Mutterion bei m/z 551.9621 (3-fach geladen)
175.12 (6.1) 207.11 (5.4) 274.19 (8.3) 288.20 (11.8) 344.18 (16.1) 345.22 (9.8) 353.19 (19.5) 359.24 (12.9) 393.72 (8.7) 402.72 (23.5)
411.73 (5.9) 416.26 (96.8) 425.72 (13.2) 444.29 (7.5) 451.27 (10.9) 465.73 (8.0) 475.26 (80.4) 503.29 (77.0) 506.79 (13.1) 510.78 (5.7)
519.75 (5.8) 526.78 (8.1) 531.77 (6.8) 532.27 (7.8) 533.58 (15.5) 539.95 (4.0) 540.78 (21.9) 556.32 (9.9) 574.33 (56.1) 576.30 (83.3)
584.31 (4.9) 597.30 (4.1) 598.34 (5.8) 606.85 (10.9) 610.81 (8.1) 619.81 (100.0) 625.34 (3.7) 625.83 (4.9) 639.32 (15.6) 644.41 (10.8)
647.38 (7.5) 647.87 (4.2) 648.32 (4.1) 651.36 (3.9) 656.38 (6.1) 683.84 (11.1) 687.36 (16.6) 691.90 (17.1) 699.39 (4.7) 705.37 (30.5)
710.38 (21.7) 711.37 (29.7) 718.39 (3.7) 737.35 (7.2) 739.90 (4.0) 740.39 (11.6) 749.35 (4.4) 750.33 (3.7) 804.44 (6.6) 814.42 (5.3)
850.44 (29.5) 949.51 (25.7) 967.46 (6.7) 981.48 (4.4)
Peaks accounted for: {"y1": 175.12, "y2": 288.20, "y3": 359.24, "y4": 416.26, "y5": 503.29, "y6": 574.33, "y7": 705.37, "y7++": 353.19, "y8": 804.44, "y8++": 402.72, "b8": 737.35, "b9": 850.44, "b9++": 425.72, "b10": 949.51, "b10++": 475.26, "b11++": 540.78, "b12++": 576.30, "b13++": 619.81, "b14++": 648.32, "b15++": 683.84, "b16++": 740.39, "y6-H2O": 556.32, "y7-H2O": 687.36, "y7-H2O++": 344.18, "y8-H2O++": 393.72, "b11-H2O++": 531.77, "b13-H2O++": 610.81, "b14-H2O++": 639.32, "b11-H2O++ M+1": 532.27}
What it could be:
1) AALASHDAIVMASGALR (confidence 99%)
PTMs: none
Chemical formula: C70H120N22O22S
Calculated mass: 1652.8668 Da
Backbone bonds with an ion: 9 of 16
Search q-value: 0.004
Specificity: one end was not made by the enzyme
Order not shown by the fragments: A1-A8

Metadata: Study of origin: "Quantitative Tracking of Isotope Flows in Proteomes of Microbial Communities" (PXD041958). Recorded for this sample: organism: acid mine drainage microbial community; material: biofilm; time: time point 0; setting: laboratory bioreactor, 40 °C, aerobic. The protease used was trypsin. Fragmentation: CID; instrument: LTQ Orbitrap Velos.